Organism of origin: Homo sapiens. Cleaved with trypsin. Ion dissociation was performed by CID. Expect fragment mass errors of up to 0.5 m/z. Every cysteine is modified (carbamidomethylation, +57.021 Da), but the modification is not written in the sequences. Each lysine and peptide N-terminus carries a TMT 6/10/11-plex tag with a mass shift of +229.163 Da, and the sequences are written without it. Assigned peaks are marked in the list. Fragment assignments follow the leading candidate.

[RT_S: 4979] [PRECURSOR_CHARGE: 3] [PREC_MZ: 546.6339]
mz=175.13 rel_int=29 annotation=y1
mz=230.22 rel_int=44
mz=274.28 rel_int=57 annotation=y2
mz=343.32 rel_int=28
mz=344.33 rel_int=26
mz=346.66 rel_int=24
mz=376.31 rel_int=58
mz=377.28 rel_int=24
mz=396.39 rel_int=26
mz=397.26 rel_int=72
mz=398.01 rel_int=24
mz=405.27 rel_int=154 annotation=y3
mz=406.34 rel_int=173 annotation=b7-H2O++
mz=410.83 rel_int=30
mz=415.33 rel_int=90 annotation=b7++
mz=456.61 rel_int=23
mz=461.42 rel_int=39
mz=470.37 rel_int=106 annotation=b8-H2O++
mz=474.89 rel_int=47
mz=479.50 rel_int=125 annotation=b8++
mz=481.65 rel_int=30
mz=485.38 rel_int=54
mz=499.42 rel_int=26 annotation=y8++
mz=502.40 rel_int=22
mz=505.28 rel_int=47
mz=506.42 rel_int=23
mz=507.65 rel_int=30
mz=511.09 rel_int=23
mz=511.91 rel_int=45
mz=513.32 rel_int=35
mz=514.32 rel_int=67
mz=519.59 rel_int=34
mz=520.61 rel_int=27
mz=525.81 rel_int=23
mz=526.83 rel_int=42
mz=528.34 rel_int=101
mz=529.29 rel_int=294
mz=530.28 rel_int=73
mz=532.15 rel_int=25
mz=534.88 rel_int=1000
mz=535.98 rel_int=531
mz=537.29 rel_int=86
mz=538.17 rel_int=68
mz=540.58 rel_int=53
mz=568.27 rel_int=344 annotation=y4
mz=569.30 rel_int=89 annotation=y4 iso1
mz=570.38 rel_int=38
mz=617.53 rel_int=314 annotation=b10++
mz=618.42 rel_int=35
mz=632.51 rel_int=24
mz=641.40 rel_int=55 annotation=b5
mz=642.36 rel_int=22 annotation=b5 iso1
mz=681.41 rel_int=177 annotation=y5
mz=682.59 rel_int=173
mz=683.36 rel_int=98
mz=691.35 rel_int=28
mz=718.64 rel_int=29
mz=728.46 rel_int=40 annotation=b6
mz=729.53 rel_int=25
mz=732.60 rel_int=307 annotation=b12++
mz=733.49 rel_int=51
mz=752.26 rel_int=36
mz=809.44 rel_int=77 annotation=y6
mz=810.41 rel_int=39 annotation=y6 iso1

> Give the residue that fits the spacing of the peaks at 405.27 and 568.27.
The gap comes to 163.00. The residue that fits is tyrosine (Y), residue mass 163.06.

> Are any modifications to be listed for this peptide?
No, there is none to report.

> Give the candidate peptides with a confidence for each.
* AVGPSSTQLYMVR - near certain

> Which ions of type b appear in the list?
b5, b6, b7, b8, b10 and b12.

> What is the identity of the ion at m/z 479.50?
The peak at m/z 479.50 belongs to b8++, i.e. the first 8 residues (AVGPSSTQ), charge 2+.

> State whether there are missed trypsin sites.
No missed cleavages.

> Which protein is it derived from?
Cytoplasmic FMR1-interacting protein 1 (CYFIP1, Q7L576), residues 551 to 563.